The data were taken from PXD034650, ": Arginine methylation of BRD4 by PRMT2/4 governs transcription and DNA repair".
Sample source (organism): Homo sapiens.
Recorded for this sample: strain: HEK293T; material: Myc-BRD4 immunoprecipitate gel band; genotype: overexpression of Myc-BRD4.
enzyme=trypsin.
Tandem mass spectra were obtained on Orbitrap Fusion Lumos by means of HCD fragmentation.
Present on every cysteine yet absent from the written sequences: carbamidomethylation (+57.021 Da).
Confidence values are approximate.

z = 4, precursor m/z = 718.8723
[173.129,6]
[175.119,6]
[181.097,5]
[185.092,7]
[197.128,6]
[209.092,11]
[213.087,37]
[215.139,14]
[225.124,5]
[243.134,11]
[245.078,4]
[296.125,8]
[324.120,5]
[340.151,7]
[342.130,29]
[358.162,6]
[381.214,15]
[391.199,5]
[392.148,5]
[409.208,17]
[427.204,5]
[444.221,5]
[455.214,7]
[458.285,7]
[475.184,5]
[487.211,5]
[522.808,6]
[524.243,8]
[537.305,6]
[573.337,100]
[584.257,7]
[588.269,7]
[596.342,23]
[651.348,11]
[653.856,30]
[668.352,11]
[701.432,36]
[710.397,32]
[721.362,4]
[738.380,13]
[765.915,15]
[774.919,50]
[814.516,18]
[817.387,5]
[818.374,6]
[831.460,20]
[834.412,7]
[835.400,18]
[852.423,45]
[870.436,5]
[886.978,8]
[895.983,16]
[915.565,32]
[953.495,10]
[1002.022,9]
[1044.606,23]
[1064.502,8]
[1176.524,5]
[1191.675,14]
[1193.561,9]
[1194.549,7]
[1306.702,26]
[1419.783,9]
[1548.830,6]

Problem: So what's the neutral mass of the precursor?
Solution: Multiplying (m/z − 1.00728) by 4 gives a neutral mass of 2871.460 Da.

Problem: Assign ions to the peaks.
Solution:
y1: 175.119
y5: 573.337
y6: 701.432
y7: 814.516
y8: 915.565
y8 2+: 458.285
y9: 1044.606
y9 2+: 522.808
y10: 1191.675
y10 2+: 596.342
y11: 1306.702
y11 2+: 653.856
y12: 1419.783
y12 2+: 710.397
y13: 1548.830
y13 2+: 774.919
y14 2+: 831.460
y15 2+: 895.983
y16 2+: 953.495
y17 2+: 1002.022
y17 3+: 668.352
b8: 870.436
y13-H2O 2+: 765.915
y15-H2O 2+: 886.978
b2-H2O: 209.092
b3-H2O: 296.125
b4-H2O: 409.208
b5-H2O: 537.305
b6-H2O: 651.348
b7-H2O: 738.380
b8-H2O: 852.423
b8-NH3 2+: 427.204
b10-H2O: 1064.502
int PS: 185.092
int TL-H2O: 197.128
int PD: 213.087
int TL: 215.139
int EI-H2O: 225.124
int EI: 243.134
int DE: 245.078
int PDE-H2O: 324.120
int DEI-H2O: 340.151
int PDE: 342.130
int DEI: 358.162
int DFE: 392.148
int KNSN: 444.221
int PDEI: 455.214
int PDEIE: 584.257

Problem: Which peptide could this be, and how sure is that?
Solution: EPSLKNSNPDEIEIDFETLKPSTLR (99%)

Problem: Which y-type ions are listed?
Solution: y1, y5, y6, y7, y8, y9, y10, y11, y12, y13, y14, y15, y16 and y17.

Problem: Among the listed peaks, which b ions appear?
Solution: b8.

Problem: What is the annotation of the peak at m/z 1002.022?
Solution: The ion y17 2+ accounts for m/z 1002.022: the last 17 residues (PDEIEIDFETLKPSTLR), charge 2+.